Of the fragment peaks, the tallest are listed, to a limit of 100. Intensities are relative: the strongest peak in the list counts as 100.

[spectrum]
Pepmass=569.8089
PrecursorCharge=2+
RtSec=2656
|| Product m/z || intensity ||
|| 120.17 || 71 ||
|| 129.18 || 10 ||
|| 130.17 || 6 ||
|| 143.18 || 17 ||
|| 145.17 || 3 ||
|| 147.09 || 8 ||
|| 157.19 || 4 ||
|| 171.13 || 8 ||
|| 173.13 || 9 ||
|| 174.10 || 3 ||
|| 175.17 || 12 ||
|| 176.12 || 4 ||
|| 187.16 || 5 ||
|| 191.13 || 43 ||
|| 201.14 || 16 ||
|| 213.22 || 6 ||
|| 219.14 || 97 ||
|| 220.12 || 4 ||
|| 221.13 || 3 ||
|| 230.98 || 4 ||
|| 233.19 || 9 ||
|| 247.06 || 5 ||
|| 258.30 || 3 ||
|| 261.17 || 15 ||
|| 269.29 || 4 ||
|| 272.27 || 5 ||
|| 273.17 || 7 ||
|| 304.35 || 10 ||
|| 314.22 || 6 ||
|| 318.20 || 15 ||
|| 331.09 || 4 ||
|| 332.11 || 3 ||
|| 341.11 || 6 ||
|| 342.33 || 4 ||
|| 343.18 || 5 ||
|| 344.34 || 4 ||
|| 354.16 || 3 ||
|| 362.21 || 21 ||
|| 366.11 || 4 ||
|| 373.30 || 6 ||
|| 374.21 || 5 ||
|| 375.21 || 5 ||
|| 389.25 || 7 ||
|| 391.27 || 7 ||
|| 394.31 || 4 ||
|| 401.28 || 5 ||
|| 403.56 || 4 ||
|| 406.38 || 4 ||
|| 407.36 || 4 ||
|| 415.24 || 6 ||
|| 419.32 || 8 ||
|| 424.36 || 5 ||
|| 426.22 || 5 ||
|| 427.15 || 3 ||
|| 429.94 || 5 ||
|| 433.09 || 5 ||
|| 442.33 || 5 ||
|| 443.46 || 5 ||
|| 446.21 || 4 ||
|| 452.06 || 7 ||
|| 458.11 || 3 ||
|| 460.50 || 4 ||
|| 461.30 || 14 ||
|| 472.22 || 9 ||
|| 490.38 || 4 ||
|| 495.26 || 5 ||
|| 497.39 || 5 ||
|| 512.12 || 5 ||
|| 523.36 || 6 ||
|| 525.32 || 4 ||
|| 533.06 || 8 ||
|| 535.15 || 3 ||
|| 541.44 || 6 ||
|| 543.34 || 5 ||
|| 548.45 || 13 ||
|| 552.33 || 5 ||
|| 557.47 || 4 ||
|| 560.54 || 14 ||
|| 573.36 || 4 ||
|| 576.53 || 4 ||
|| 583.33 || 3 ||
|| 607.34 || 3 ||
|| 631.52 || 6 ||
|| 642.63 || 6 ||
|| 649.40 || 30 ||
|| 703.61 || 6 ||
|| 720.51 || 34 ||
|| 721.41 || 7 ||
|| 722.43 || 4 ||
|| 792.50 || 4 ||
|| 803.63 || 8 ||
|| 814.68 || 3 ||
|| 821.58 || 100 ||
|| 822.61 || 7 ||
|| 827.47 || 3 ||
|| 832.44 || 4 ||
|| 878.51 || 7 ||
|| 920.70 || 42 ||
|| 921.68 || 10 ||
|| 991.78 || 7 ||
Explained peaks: 147.09 y1, 261.17 y2, 362.21 y3, 461.30 y4, 548.45 y5, 649.40 y6, 720.51 y7, 821.58 y8, 920.70 y9, 219.14 b2, 318.20 b3, 419.32 b4, 490.38 b5, 878.51 b9, 129.18 y1-H2O, 201.14 b2-H2O, 401.28 b4-H2O, 472.22 b5-H2O, 573.36 b6-H2O, 191.13 a2, 391.27 a4, 721.41 y7+i, 822.61 y8+i, 921.68 y9+i
Proposed peptides:
1. FAVTATSVTNK | 0.99
PTMs: none
Calculated monoisotopic mass: 1137.6030 Da
Mass error: +0.2 ppm
Explained intensity: 53%
Cleavages seen: 9 of 10
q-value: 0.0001
Source protein: Pilin, type IV, putative (DR_0548, Q9RWW7)
Location: 258-268
Organism: Deinococcus radiodurans
Order not fixed by the main ion series: F1-A2

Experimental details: enzyme=trypsin. How were the ions fragmented? By HCD. Fragment m/z values are accurate only to about 0.5.